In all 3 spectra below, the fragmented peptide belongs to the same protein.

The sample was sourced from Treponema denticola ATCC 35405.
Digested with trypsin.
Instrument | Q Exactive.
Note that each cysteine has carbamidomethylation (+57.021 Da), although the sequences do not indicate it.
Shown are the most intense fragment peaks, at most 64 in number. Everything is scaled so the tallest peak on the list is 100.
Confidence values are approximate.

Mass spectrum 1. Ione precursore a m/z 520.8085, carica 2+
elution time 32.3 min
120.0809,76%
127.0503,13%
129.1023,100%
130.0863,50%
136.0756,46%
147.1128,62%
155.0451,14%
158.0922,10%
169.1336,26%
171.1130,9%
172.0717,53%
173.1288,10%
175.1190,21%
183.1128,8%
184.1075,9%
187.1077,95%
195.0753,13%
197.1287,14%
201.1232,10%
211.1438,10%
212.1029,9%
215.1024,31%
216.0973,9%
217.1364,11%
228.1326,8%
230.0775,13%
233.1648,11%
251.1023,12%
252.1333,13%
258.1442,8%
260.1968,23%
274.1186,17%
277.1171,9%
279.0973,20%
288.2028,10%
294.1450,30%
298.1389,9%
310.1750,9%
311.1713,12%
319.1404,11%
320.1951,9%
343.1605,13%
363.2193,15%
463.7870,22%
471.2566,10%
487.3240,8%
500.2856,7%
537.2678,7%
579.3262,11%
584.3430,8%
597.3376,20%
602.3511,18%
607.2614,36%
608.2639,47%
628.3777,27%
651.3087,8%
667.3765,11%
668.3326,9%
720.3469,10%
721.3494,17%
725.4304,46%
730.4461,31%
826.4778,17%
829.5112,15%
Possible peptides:
#1 NPVKDNILK [99%]
Assignments: y1-18 = 129.1023, y1-17 = 130.0863, y1 = 147.1128, a2 = 184.1075, b2-17 = 195.0753, b2 = 212.1029, y2 = 260.1968, b3-17 = 294.1450, b3 = 311.1713, DNI internal = 343.1605, y8(2+) = 463.7870, KDNI internal = 471.2566, y4 = 487.3240, b5-17 = 537.2678, y5-18 = 584.3430, y5 = 602.3511, b6-17 = 651.3087, PVKDNI internal = 667.3765, b6 = 668.3326, y6 = 730.4461, y7 = 829.5112

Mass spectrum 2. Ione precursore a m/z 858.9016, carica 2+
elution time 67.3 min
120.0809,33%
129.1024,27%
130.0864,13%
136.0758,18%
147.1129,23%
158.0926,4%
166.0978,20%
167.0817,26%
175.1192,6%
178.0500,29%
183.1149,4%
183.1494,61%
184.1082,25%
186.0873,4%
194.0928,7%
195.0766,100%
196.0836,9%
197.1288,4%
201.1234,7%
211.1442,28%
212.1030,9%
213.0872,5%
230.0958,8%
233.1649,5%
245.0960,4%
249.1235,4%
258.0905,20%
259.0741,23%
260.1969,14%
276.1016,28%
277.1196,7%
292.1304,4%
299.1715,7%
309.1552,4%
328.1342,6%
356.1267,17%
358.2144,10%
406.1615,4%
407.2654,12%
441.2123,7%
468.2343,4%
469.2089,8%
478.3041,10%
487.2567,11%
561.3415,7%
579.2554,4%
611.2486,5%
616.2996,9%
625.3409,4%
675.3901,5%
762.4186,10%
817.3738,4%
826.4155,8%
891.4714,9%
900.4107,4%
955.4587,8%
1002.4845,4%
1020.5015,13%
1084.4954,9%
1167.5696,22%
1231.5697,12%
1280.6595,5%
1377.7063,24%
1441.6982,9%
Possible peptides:
#1 QM[Oxidation]PLFEESNM[Oxidation]AFLK [99%]
Assignments: Imm-F = 120.0809, y1-18 = 129.1024, y1-17 = 130.0864, y1 = 147.1129, b2-64 = 212.1030, b2-18 = 258.0905, b2-17 = 259.0741, y2 = 260.1969, b2 = 276.1016, b3-64 = 309.1552, b3-17 = 356.1267, PLF internal = 358.2144, FEE internal = 406.1615, y3 = 407.2654, b4-18 = 468.2343, b4-17 = 469.2089, y4 = 478.3041, PLFE internal = 487.2567, y5-64 = 561.3415, PLFEE internal = 616.2996, y5 = 625.3409, y7-64 = 762.4186, y7 = 826.4155, y8 = 955.4587, y9-64 = 1020.5015, y9 = 1084.4954, y10-64 = 1167.5696, y10 = 1231.5697, y11-64 = 1280.6595, y12-64 = 1377.7063, y12 = 1441.6982

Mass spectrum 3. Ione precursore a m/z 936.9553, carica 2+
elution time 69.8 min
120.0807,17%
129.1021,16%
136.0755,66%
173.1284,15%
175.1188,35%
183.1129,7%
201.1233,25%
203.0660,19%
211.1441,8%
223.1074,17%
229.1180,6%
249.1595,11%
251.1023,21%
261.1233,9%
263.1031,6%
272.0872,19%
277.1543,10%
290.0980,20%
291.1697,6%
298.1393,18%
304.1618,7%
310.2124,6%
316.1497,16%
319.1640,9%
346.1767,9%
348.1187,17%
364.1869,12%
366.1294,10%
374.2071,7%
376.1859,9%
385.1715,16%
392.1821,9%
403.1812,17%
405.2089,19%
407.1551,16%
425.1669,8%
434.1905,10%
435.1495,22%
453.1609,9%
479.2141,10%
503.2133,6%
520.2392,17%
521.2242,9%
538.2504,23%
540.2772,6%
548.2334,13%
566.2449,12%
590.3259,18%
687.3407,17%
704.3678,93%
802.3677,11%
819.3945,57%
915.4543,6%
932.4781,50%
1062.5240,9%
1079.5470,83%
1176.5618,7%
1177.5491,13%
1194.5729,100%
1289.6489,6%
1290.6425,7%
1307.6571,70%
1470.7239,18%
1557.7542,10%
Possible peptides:
#1 LSDSYLDFLDNGKTER [99%]
Assignments: Imm-F = 120.0807, Imm-Y = 136.0755, a2 = 173.1284, y1 = 175.1188, b2-18 = 183.1129, b2 = 201.1233, SD internal = 203.0660, SY-28 internal = 223.1074, LD internal = 229.1180, YL-28 internal = 249.1595, SY internal = 251.1023, DF internal = 263.1031, SDS-18 internal = 272.0872, YL internal = 277.1543, SDS internal = 290.0980, b3-18 = 298.1393, y2 = 304.1618, b3 = 316.1497, SYL-18 internal = 346.1767, DSY-18 internal = 348.1187, SYL internal = 364.1869, DSY internal = 366.1294, LDF internal = 376.1859, b4-18 = 385.1715, YLD internal = 392.1821, b4 = 403.1812, y3 = 405.2089, SDSY internal = 453.1609, DSYL internal = 479.2141, a5 = 538.2504, y9(2+) = 540.2772, b5-18 = 548.2334, b5 = 566.2449, y5 = 590.3259, y6-17 = 687.3407, y6 = 704.3678, y7-17 = 802.3677, y7 = 819.3945, y8-17 = 915.4543, y8 = 932.4781, y9-17 = 1062.5240, y9 = 1079.5470, y10-18 = 1176.5618, y10-17 = 1177.5491, y10 = 1194.5729, y11-18 = 1289.6489, y11-17 = 1290.6425, y11 = 1307.6571, y12 = 1470.7239, y13 = 1557.7542

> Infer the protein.
M18 family aminopeptidase (TDE_2589, Q73K28).

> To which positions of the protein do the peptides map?
LSDSYLDFLDNGKTER (25-40), QMPLFEESNMAFLK (111-124), NPVKDNILK (219-227).

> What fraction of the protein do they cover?
The protein has 468 residues and they cover 39 of them (8%).